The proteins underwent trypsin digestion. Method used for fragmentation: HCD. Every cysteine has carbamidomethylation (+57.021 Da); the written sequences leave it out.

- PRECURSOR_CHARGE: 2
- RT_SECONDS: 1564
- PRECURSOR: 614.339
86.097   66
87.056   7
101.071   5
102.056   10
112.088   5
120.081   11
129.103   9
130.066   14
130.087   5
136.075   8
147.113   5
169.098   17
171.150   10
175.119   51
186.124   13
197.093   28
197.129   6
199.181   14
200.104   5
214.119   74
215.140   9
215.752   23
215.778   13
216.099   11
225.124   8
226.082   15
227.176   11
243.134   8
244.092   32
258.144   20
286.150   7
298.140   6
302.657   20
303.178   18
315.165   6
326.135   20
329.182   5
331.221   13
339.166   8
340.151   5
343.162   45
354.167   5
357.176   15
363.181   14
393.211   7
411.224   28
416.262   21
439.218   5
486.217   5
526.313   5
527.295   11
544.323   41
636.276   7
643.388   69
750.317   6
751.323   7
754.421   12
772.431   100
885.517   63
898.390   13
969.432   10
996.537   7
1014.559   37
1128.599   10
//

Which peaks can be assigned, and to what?
175.12 -> y1; 303.18 -> y2; 416.26 -> y3; 544.32 -> y4; 643.39 -> y5; 772.43 -> y6; 885.52 -> y7; 1014.56 -> y8; 1128.60 -> y9; 214.12 -> b2; 343.16 -> b3; 286.15 -> y2-NH3; 526.31 -> y4-H2O; 527.30 -> y4-NH3; 754.42 -> y6-H2O; 197.09 -> b2-NH3; 326.14 -> b3-NH3; 439.22 -> b4-NH3; 186.12 -> a2; 315.17 -> a3; 215.14 -> internal-EL-CO; 216.10 -> internal-NE-CO; 225.12 -> internal-EL-H2O; 226.08 -> internal-NE-H2O; 243.13 -> internal-EL; 244.09 -> internal-NE; 339.17 -> internal-NEL-H2O; 357.18 -> internal-NEL; 486.22 -> internal-NELE; 86.10 -> imm L/I; 87.06 -> imm N; 101.07 -> imm Q; 102.06 -> imm E; 112.09 -> imm R-NH3

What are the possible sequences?
VNELEVQIQR 99%
Probable second peptide in the scan: SGLAFNGTDGMR [z=2] - 258.14 -> b3; 329.18 -> b4; 363.18 -> y3; 636.28 -> y6; 750.32 -> y7